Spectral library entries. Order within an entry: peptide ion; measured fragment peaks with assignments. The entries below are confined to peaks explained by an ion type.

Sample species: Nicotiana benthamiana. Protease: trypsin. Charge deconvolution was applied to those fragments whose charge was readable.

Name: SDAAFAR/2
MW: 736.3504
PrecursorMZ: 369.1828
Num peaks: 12
112.087 102 immonium R-NH3
120.081 103 immonium F
158.092 117 y1-NH3
175.071 323 a2
175.119 636 y1
203.066 541 b2
246.156 159 y2
274.103 197 b3
393.224 504 y3
464.261 549 y4
535.299 999 y5
650.325 193 y6
How sure: 0.99